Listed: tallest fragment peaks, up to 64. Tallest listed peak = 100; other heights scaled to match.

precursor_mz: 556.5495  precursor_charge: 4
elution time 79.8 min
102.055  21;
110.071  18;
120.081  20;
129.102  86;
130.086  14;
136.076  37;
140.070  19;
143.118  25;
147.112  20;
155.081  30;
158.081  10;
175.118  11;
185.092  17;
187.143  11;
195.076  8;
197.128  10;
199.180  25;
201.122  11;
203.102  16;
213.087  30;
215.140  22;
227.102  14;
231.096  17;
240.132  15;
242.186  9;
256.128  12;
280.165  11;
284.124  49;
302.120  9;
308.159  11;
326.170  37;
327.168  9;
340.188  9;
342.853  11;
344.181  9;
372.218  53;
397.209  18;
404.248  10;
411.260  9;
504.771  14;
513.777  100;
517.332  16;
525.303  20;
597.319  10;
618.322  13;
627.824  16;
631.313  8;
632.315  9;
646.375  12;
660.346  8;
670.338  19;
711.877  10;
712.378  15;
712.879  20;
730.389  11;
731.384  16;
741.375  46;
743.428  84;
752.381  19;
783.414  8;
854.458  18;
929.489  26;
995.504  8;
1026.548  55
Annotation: y(1) at 147.112 | y(3) at 404.248 | y(4) at 517.332 | y(5) at 646.375 | y(6) at 743.428 | y(6)++ at 372.218 | y(8) at 929.489 | y(9) at 1026.548 | y(9)++ at 513.777 | y(9)+++ at 342.853 | y(13)++ at 711.877 | b(2) at 231.096 | b(3) at 344.181 | y(1)-H2O at 129.102 | y(1)-NH3 at 130.086 | y(7)-H2O at 854.458 | y(9)-H2O++ at 504.771 | y(11)-NH3++ at 597.319 | b(2)-H2O at 213.087 | b(3)-H2O at 326.170 | b(7)-H2O at 783.414 | b(9)-H2O at 995.504 | a(1) at 102.055 | a(2) at 203.102 | internal-PG at 155.081 | internal-TL-CO at 187.143 | internal-TL-H2O at 197.128 | internal-IS at 201.122 | internal-TL at 215.140 | internal-EP at 227.102 | internal-LK at 242.186 | internal-PGE at 284.124 | internal-PEL at 340.188 | internal-PDLA at 397.209 | y(13)++ M+1 at 712.378 | y(13)++ M+2 at 712.879
ID: ETLISEKPDLAPGEPELKEK, confident, 99%
Formula: C98H163N23O35 | Theoretical neutral mass: 2222.1682 Da | Precursor mass error: +0.3 ppm | From protein: Organic solute transporter subunit beta (Slc51b, Q80WK2) | Location: 94-113 | Species: Mus musculus | Precursor neutral mass: 2222.169 Da | Residues whose order the peaks leave open: E1-T2, I4-K7, P8-A11, G13-E14, K18-E19

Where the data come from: Sample from Mus musculus. Experimental condition: genotype: wild type; material: intestine; extract: integral membrane fraction (carbonate-extracted); time: adult. Peptides were produced with trypsin as the protease.